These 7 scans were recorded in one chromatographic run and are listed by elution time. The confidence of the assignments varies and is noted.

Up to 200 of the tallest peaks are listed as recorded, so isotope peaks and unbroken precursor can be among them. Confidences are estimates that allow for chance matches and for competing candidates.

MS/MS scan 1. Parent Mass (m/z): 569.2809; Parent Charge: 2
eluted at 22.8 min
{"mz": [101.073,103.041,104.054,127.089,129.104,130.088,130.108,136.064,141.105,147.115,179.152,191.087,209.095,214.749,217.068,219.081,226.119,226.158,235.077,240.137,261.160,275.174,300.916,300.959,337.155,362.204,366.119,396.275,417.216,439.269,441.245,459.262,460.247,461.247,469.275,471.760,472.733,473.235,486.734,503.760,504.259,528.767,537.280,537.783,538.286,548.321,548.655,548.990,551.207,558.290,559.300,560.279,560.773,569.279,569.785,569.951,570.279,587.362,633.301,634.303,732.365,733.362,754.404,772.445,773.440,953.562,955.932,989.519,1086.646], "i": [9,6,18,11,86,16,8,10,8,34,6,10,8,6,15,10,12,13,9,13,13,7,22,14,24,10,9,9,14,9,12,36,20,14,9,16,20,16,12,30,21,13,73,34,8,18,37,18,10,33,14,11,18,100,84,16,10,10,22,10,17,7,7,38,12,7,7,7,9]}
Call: MSM[Oxidation]GQKPSQK (confidence 95%); else M[Oxidation]SMGQKPSQK (confidence 5%)
Modifications: oxidation on M3
Calculated mass: 1136.5318 Da
Error: +13.6 ppm
Matched intensity: 57%
Observed mass: 1136.547 Da
Annotation (top candidate):
- immonium Q, 101.07
- immonium M, 104.05
- y1-H2O, 129.10
- y1-NH3, 130.09
- y1-H2O M+1, 130.11
- y1, 147.12
- a2, 191.09
- b2, 219.08
- y2, 275.17
- y3, 362.20
- b3, 366.12
- y4-H2O, 441.25
- y4, 459.26
- y8^2, 460.25
- y9-CH4SO^2, 471.76
- y9^2, 503.76
- y9^2 M+1, 504.26
- parent-CH4SO^2, 537.28
- parent-CH4SO^2 M+1, 537.78
- parent-CH4SO^2 M+2, 538.29
- b5, 551.21
- parent-H2O^2, 560.28
- parent-NH3^2, 560.77
- parent^2, 569.28
- parent^2 M+1, 569.79
- y5, 587.36
- y7, 772.45

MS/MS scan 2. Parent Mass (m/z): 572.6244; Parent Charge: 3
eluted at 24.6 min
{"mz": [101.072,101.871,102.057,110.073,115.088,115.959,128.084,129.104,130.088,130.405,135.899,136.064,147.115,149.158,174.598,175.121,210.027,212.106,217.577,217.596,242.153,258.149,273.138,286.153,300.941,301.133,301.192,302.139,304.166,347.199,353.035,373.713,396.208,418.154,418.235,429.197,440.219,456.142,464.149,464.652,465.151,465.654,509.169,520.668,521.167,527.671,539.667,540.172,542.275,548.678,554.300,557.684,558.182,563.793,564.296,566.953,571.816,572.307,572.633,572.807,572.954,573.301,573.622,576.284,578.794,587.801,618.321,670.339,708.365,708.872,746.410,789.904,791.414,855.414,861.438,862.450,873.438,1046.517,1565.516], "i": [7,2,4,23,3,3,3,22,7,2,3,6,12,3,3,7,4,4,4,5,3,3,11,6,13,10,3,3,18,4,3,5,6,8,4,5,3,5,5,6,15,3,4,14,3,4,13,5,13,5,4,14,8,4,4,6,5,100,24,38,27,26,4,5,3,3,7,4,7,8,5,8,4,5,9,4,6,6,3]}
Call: HYGALQGQN[Deamidated]KAEAAEK (confidence 99%)
Modifications: deamidation on N9
Calculated mass: 1714.8275 Da
Error: +13.9 ppm
Matched intensity: 31%
Observed mass: 1714.851 Da
Annotation:
- immonium Q, 101.07
- immonium E, 102.06
- immonium H, 110.07
- y1-H2O, 129.10
- y1-NH3, 130.09
- y1, 147.12
- internal GAL, 242.15
- y2-H2O, 258.15
- a2, 273.14
- b2, 301.13
- b2 M+1, 302.14
- y3, 347.20
- y7^2, 373.71
- y4, 418.24
- b4, 429.20
- b5, 542.28
- parent-NH3^3, 566.95
- b11-H2O^2, 576.28
- y11-H2O^2, 578.79
- y11^2, 587.80
- y6, 618.32
- b6, 670.34
- y14^2, 708.37
- y14^2 M+1, 708.87
- y7, 746.41
- y15^2, 789.90
- b8, 855.41
- y8, 861.44
- y10, 1046.52

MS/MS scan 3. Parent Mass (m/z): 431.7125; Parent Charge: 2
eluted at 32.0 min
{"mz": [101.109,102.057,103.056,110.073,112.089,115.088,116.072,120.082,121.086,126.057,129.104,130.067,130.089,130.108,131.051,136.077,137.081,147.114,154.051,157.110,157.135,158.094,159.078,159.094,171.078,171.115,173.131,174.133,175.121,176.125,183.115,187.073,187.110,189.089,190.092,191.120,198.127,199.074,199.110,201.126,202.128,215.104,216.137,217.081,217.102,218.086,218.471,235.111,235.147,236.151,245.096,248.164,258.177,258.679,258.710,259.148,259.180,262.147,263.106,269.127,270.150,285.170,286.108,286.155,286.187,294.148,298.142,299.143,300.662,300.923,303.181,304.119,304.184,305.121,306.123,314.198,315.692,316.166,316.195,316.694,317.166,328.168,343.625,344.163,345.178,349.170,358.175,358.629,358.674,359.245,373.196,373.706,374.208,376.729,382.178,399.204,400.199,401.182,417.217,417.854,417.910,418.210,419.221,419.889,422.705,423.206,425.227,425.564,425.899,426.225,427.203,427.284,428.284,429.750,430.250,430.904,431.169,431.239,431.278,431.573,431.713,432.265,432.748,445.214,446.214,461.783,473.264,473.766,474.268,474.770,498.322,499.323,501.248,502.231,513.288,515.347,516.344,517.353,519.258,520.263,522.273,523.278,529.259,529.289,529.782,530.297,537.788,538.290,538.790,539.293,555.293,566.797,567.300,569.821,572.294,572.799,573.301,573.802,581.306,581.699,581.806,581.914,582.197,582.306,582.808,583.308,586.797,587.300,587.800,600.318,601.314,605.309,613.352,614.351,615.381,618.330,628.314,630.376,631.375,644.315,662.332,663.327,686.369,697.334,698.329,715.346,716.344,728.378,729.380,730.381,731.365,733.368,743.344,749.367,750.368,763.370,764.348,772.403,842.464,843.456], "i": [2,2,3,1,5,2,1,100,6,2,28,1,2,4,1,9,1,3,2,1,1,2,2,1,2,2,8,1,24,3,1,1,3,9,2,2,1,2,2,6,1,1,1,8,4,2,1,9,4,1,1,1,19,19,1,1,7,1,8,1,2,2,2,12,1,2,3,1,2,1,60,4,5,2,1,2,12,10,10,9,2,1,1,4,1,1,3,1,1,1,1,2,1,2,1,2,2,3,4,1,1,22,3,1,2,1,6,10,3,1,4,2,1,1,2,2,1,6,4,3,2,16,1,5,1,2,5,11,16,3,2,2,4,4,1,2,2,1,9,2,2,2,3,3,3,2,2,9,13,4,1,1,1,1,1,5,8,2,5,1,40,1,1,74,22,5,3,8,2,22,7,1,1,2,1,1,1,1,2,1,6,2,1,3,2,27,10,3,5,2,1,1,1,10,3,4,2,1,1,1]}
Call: FDVT[Dehydrated]DQR (confidence 50%)
Observed mass: 861.410 Da
Annotation:
- immonium R-NH3, 112.09
- immonium F, 120.08
- immonium F M+1, 121.09
- y1-H2O, 157.11
- y1-NH3, 158.09
- internal T[Dehydrated]D-CO, 171.08
- y1, 175.12
- y1 M+1, 176.13
- internal VT[Dehydrated], 183.12
- internal DV-CO, 187.11
- internal T[Dehydrated]D, 199.07
- internal DV, 215.10
- a2, 235.11
- b2-H2O, 245.10
- b2, 263.11
- y2-H2O, 285.17
- y2-NH3, 286.16
- internal DVT[Dehydrated], 298.14
- y5^2, 300.66
- y2, 303.18
- y2 M+1, 304.18
- b3-H2O, 344.16
- y6-H2O^2, 349.17
- y6^2, 358.18
- y6^2 M+1, 358.67
- y3-H2O, 400.20
- y3-NH3, 401.18
- a4, 417.22
- y3, 418.21
- parent-H2O^2, 422.71
- parent-H2O^2 M+1, 423.21
- b4-H2O, 427.20
- parent^2, 431.71
- b4, 445.21
- b4 M+1, 446.21
- y4, 501.25
- y5-H2O, 582.31
- y5-H2O M+1, 583.31
- y5, 600.32
- y6-H2O, 697.33
- y6, 715.35
- y6 M+1, 716.34

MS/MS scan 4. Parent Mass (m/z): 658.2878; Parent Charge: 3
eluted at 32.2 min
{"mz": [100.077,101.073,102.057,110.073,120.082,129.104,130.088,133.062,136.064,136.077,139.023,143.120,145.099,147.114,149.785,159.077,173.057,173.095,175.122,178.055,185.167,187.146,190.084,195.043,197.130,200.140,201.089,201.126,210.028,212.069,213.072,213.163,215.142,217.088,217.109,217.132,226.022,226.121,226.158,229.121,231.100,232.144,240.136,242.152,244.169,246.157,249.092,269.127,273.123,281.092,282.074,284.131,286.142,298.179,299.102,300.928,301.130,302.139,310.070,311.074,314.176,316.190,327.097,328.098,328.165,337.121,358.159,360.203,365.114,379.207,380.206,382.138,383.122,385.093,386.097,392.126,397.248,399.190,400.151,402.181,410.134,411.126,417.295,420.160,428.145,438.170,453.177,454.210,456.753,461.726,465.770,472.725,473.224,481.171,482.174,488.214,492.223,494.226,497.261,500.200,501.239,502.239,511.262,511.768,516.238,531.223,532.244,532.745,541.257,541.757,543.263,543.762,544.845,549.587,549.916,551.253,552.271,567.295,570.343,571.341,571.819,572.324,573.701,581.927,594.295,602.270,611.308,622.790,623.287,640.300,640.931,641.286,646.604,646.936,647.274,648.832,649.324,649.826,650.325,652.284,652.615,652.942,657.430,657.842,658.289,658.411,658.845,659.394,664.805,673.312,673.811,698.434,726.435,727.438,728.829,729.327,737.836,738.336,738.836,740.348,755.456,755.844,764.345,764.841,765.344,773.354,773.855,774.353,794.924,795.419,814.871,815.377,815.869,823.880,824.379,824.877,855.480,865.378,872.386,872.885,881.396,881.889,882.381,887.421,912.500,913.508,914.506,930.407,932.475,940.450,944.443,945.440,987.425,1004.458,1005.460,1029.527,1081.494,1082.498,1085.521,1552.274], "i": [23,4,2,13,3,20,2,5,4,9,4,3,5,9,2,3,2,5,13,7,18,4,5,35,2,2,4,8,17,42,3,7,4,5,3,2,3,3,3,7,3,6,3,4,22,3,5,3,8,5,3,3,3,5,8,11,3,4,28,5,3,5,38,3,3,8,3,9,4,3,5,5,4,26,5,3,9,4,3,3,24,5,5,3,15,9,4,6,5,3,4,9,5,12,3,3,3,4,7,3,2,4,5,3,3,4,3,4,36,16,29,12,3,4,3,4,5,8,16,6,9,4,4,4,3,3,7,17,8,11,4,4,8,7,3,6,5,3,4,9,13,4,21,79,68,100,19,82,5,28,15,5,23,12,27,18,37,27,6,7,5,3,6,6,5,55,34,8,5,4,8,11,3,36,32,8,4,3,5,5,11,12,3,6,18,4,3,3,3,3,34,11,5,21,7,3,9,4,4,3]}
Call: N[Ammonia-loss]NDTAETYHGFENHQGR (confidence 35%); else NN[Ammonia-loss]DTAETYHGFENHQGR (confidence 35%)
Observed mass: 1971.842 Da
Annotation (top candidate):
- immonium Q, 101.07
- immonium E, 102.06
- immonium H, 110.07
- immonium F, 120.08
- immonium Y, 136.08
- internal TA-CO, 145.10
- internal TA, 173.10
- y1, 175.12
- b2-NH3, 195.04
- internal AE, 201.09
- b2, 212.07
- b2 M+1, 213.07
- internal ET, 231.10
- y2, 232.14
- a3, 299.10
- internal YH, 301.13
- internal TAE, 302.14
- b3-NH3, 310.07
- b3-NH3 M+1, 311.07
- b3, 327.10
- b3 M+1, 328.10
- y3, 360.20
- a4, 400.15
- internal TYH, 402.18
- b4-H2O, 410.13
- b4, 428.15
- y8^2, 472.73
- y8^2 M+1, 473.22
- b5-H2O, 481.17
- b5-H2O M+1, 482.17
- y4, 497.26
- internal ETYH, 531.22
- y9-H2O^2, 532.24
- y9-NH3^2, 532.75
- y9^2, 541.26
- y9^2 M+1, 541.76
- y14^3, 549.59
- y14^3 M+1, 549.92
- y5, 611.31
- y10^2, 622.79
- y10^2 M+1, 623.29
- parent-H2O^3, 652.28
- parent-NH3^3, 652.62
- parent^3, 658.29
- y11-NH3^2, 664.81
- y11^2, 673.31
- y11^2 M+1, 673.81
- y12-H2O^2, 728.83
- y12-H2O^2 M+1, 729.33
- y12^2, 737.84
- y12^2 M+1, 738.34
- y12^2 M+2, 738.84
- y6, 740.35
- y13-H2O^2, 764.35
- y13-H2O^2 M+1, 764.84
- y13-H2O^2 M+2, 765.34
- y13^2, 773.35
- y13^2 M+1, 773.86
- y13^2 M+2, 774.35
- y14-H2O^2, 814.87
- y14-H2O^2 M+1, 815.38
- y14^2, 823.88
- y14^2 M+1, 824.38
- y14^2 M+2, 824.88
- y15-H2O^2, 872.39
- y15-H2O^2 M+1, 872.89
- y15^2, 881.40
- y7, 887.42
- y8, 944.44
- y8 M+1, 945.44
- y9, 1081.49
- y9 M+1, 1082.50

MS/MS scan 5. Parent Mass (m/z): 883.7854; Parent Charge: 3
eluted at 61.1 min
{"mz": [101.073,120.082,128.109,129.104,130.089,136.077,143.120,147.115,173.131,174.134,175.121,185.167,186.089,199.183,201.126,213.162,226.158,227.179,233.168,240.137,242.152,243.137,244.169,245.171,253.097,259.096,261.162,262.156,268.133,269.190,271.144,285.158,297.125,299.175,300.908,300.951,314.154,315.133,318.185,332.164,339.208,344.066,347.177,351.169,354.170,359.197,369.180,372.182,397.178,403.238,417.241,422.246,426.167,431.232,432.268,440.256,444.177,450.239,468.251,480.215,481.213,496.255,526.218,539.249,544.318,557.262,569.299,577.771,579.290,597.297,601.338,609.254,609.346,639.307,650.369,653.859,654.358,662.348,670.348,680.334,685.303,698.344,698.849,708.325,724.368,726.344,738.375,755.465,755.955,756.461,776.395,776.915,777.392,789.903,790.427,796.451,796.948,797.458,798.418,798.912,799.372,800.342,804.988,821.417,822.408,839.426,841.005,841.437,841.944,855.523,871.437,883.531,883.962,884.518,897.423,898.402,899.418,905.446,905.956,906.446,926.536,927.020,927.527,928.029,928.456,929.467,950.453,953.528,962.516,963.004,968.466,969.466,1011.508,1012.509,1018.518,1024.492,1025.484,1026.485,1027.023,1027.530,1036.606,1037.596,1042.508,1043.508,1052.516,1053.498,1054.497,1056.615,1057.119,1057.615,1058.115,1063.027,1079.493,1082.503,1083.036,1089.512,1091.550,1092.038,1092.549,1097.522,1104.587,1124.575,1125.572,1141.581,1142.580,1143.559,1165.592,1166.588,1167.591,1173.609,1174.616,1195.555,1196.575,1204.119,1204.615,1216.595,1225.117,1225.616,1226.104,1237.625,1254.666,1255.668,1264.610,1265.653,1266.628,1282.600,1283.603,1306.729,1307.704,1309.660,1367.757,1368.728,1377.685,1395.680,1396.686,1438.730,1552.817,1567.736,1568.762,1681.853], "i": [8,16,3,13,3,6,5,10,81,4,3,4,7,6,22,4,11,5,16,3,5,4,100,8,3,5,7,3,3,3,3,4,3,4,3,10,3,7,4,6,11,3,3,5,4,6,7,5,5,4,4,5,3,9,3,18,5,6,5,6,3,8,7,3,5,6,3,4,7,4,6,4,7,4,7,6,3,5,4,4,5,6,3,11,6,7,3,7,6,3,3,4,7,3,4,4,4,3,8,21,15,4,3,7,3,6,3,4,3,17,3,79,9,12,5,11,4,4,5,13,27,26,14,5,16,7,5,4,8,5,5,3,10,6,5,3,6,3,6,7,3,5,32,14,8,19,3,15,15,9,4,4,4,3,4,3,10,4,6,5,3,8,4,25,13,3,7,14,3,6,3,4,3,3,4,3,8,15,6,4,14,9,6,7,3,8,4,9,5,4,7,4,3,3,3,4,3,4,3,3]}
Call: TVN[Ammonia-loss]GLEEIEEGQLLVNGFDLHDPK (confidence 70%)
Observed mass: 2648.334 Da
Annotation:
- immonium Q, 101.07
- immonium F, 120.08
- y1-H2O, 129.10
- y1-NH3, 130.09
- y1, 147.12
- a2, 173.13
- a2 M+1, 174.13
- internal LV-CO, 185.17
- internal GQ, 186.09
- internal LL-CO, 199.18
- b2, 201.13
- internal LV, 213.16
- y2-H2O, 226.16
- internal LL, 227.18
- internal QL, 242.15
- internal LE, 243.14
- y2, 244.17
- y2 M+1, 245.17
- internal HD, 253.10
- internal EE, 259.10
- internal N[Ammonia-loss]GL, 268.13
- internal VNG, 271.14
- internal EGQ-H2O, 297.13
- internal GQL, 299.18
- internal EGQ, 315.13
- y6-NH3^2, 354.17
- y3, 359.20
- internal LEE, 372.18
- internal N[Ammonia-loss]GLE, 397.18
- a5, 440.26
- internal EEGQ, 444.18
- b5-H2O, 450.24
- b5, 468.25
- internal DLHD, 481.21
- y4, 496.26
- a6, 569.30
- b6-H2O, 579.29
- b6, 597.30
- y5, 609.35
- a7, 698.34
- b7-H2O, 708.33
- y6, 724.37
- b7, 726.34
- y14^2, 776.92
- b8-H2O, 821.42
- b8-NH3, 822.41
- b8, 839.43
- y15^2, 841.44
- y15^2 M+1, 841.94
- y7, 871.44
- y16^2, 905.96
- y8, 928.46
- y8 M+1, 929.47
- b9-H2O, 950.45
- y17^2, 962.52
- b9, 968.47
- b9 M+1, 969.47
- y18-NH3^2, 1018.52
- y9-H2O, 1024.49
- y9-NH3, 1025.48
- y9-NH3 M+1, 1026.49
- y18^2, 1027.02
- y18^2 M+1, 1027.53
- y9, 1042.51
- y9 M+1, 1043.51
- b10-H2O, 1079.49
- y19-NH3^2, 1083.04
- y19^2, 1091.55
- b10, 1097.52
- y10, 1141.58
- y10 M+1, 1142.58
- y22-NH3^2, 1216.60
- y22^2, 1225.12
- y22^2 M+1, 1225.62
- y11-NH3, 1237.63
- y11, 1254.67
- y11 M+1, 1255.67
- y23-H2O^2, 1265.65
- b12, 1282.60
- b12 M+1, 1283.60
- y12, 1367.76
- b13-H2O, 1377.69
- b13, 1395.68
- b13 M+1, 1396.69
- y14, 1552.82
- y15, 1681.85

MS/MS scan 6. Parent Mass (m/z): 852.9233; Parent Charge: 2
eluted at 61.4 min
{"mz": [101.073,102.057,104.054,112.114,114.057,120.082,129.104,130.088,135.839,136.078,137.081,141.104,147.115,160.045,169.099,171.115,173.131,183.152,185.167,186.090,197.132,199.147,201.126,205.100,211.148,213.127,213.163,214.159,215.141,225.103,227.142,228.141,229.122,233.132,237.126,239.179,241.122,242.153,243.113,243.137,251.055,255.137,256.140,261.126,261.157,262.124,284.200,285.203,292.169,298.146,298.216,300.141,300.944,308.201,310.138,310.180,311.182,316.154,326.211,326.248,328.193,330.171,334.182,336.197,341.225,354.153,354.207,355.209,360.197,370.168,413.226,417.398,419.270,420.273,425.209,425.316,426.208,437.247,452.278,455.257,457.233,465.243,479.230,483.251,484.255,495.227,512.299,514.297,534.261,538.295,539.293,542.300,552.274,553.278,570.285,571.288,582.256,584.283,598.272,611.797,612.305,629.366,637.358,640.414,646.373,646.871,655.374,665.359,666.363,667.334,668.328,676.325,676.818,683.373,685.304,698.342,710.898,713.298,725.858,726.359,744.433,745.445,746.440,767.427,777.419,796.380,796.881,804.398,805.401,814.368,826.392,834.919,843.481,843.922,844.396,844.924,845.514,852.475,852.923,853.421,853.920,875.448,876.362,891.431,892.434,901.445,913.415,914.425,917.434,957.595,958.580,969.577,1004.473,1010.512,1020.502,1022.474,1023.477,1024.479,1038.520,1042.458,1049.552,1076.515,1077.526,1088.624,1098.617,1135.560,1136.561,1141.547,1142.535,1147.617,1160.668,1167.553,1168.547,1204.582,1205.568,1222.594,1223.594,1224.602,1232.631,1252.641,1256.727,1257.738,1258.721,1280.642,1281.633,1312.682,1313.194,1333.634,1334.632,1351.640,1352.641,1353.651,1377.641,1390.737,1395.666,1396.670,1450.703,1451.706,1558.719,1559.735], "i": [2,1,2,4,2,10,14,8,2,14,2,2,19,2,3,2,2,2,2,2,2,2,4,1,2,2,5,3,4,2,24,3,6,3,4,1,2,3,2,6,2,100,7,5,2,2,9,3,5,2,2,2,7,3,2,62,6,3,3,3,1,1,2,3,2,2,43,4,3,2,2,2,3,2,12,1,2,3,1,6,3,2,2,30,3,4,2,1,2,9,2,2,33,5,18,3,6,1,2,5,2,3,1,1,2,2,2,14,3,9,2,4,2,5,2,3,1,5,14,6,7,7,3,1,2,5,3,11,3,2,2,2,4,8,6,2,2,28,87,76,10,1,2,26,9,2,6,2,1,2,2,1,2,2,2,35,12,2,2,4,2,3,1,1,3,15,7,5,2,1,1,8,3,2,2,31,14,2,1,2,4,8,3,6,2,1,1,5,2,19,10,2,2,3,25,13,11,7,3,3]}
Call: [Delta:H(2)C(2)]-LDVESLMSHELDYK (confidence 55%)
Observed mass: 1703.832 Da
Annotation:
- immonium E, 102.06
- immonium M, 104.05
- a1, 112.11
- y1-H2O, 129.10
- y1-NH3, 130.09
- immonium Y, 136.08
- immonium Y M+1, 137.08
- y1, 147.12
- internal SL-CO, 173.13
- internal SL, 201.13
- internal EL-CO, 215.14
- internal SH, 225.10
- a2, 227.14
- internal VE, 229.12
- b2-H2O, 237.13
- internal EL, 243.14
- b2, 255.14
- b2 M+1, 256.14
- y2-H2O, 292.17
- internal VES-H2O, 298.15
- y2, 310.18
- y2 M+1, 311.18
- internal VES, 316.15
- a3, 326.21
- internal ESL, 330.17
- b3-H2O, 336.20
- b3, 354.21
- b3 M+1, 355.21
- y3, 425.21
- y3 M+1, 426.21
- a4, 455.26
- b4-H2O, 465.24
- b4, 483.25
- b4 M+1, 484.26
- internal HELD, 495.23
- y4, 538.30
- b5-H2O, 552.27
- b5-H2O M+1, 553.28
- b5, 570.29
- b5 M+1, 571.29
- b10^2, 584.28
- y10^2, 611.80
- a6, 655.37
- b6-H2O, 665.36
- b6-H2O M+1, 666.36
- y5, 667.33
- y11^2, 676.33
- b6, 683.37
- b12^2, 698.34
- y12^2, 725.86
- y12^2 M+1, 726.36
- y6, 804.40
- y6 M+1, 805.40
- parent-H2O^2, 843.92
- parent^2, 852.92
- parent^2 M+1, 853.42
- parent^2 M+2, 853.92
- y7, 891.43
- y7 M+1, 892.43
- b8, 901.45
- y8-H2O, 1004.47
- b9-H2O, 1020.50
- y8, 1022.47
- y8 M+1, 1023.48
- y8 M+2, 1024.48
- y9, 1135.56
- y9 M+1, 1136.56
- b10, 1167.55
- b10 M+1, 1168.55
- y10-H2O, 1204.58
- y10-NH3, 1205.57
- y10, 1222.59
- y10 M+1, 1223.59
- y10 M+2, 1224.60
- a11, 1252.64
- b11, 1280.64
- y11-H2O, 1333.63
- y11-H2O M+1, 1334.63
- y11, 1351.64
- y11 M+1, 1352.64
- y11 M+2, 1353.65
- b12, 1395.67
- b12 M+1, 1396.67
- y12, 1450.70
- y12 M+1, 1451.71
- b13, 1558.72
- b13 M+1, 1559.74

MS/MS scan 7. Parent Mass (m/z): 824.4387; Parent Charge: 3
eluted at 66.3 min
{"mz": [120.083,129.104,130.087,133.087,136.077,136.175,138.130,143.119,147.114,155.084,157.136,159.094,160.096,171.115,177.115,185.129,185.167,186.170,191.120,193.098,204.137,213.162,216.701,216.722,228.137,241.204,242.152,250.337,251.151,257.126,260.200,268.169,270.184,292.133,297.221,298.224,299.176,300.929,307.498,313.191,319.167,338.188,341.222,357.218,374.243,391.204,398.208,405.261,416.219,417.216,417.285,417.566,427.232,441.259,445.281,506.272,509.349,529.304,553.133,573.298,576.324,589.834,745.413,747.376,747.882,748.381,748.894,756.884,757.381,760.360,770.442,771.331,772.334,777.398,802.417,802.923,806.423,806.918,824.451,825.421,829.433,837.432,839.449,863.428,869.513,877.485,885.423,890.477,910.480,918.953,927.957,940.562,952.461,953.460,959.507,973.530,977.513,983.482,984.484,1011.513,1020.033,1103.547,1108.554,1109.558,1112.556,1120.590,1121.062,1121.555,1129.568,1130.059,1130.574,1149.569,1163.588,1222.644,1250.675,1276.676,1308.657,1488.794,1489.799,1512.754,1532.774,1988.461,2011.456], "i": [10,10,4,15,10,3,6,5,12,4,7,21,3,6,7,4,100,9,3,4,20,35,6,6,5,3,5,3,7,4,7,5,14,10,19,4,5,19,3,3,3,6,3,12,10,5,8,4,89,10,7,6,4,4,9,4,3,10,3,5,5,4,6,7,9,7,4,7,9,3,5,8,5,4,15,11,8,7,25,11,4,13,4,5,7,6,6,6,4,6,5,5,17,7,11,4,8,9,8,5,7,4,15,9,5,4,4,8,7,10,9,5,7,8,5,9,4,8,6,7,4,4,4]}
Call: none found
Observed mass: 2470.294 Da

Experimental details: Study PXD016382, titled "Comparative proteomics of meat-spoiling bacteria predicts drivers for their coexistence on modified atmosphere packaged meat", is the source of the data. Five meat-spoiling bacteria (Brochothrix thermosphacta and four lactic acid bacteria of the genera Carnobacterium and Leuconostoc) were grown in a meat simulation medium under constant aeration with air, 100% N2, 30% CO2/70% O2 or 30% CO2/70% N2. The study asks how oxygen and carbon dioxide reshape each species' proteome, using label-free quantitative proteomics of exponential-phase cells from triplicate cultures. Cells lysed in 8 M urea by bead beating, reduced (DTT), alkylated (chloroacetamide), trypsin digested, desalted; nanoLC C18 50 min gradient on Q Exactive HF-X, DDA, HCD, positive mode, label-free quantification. Digested with trypsin. Fragmentation was carried out by HCD, with Q Exactive HF-X as the instrument.